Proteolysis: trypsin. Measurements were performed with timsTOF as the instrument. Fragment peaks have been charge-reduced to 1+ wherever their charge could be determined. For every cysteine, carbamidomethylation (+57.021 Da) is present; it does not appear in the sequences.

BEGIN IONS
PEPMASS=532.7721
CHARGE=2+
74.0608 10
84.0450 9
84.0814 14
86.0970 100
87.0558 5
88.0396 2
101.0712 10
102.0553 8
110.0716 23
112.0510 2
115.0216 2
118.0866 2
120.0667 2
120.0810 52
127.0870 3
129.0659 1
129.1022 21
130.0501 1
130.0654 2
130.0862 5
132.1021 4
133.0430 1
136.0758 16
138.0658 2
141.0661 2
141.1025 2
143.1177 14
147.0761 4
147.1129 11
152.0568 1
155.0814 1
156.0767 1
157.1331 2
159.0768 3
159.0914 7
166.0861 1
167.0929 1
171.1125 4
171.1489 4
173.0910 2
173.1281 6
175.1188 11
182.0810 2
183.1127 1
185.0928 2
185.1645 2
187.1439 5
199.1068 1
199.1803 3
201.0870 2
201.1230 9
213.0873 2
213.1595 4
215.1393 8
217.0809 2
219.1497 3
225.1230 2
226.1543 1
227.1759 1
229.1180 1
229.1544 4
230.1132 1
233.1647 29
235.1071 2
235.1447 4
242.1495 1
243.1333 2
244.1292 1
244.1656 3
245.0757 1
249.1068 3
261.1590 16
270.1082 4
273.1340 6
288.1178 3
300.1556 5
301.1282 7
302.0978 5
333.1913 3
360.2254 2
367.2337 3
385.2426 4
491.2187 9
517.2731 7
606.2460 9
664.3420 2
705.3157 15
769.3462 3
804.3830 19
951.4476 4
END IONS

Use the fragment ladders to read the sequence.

The precursor appears at m/z 532.7721 with charge 2+; its neutral mass is 1063.530 Da.

From the C-terminus, the y series, with water plus one proton (19.018) as its origin:
y1 175.1188: +156.1010 = R
y? 491.2187: +316.0999 = a gap, left open
y? 606.2460: +115.0273 = D
y? 705.3157: +99.0697 = V
y? 804.3830: +99.0673 = V
y? 951.4476: +147.0646 = F
From the last y ion to the intact peptide (MH+): 113.09 = L/I

From the N-terminus, the b series, with one proton (1.007) as its origin:
b2 261.1590: +260.1517 = possibly F + L/I (order not shown)
b3 360.2254: +99.0664 = V

These singly charged ions give only part of the sequence: LFVVD[316.0999 Da]R. Mass does not tell L from I, so L stands for either.

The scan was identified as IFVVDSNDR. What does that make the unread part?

Gap 316.0999 -> SND (316.102)
Whole peptide: calculated 1063.530 Da, measured 1063.530.

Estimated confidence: 99%
Fragment annotation:
- 175.12: y1
- 491.22: y4
- 606.25: y5
- 705.32: y6
- 804.38: y7
- 951.45: y8
- 261.16: b2
- 360.23: b3
- 233.16: a2
- 86.10: imm L/I
- 87.06: imm N
- 88.04: imm D
- 120.08: imm F